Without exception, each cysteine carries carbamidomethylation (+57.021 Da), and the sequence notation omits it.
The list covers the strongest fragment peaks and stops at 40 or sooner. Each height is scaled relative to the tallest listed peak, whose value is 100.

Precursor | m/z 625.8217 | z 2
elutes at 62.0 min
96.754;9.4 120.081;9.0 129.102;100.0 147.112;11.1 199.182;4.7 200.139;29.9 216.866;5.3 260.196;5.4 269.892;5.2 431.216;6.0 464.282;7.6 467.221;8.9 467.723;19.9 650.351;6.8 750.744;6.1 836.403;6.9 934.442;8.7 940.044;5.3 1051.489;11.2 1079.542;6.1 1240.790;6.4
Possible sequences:
  AKTNADADGFIK | confident, 99%
Chemical formula: C54H87N15O19 | Theoretical neutral mass: 1249.6303 Da | Mass error: -1.1 ppm | Bond coverage: 6 of 11 | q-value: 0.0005 | From protein: dihydrolipoyl dehydrogenase (TRIADDRAFT_63944, B3RY02) | Precursor neutral mass: 1249.629 Da | Stretches of unproven order: A1-K2, T3-N4, A5-D6, A7-D8, G9-F10
Annotation: 129.10 (y1-H2O) | 200.14 (b2) | 1051.49 (y10) | 147.11 (y1) | 120.08 (imm. F) | 467.22 (y9-NH3++) | 464.28 (y4) | 836.40 (y8) | 650.35 (y6) | 260.20 (y2)

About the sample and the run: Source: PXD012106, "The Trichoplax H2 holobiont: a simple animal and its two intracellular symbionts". The biological source of the sample is Trichoplax sp. H2. Sample details: material: whole animals. The sample was digested using trypsin. Fragmentation: HCD; instrument: Q Exactive.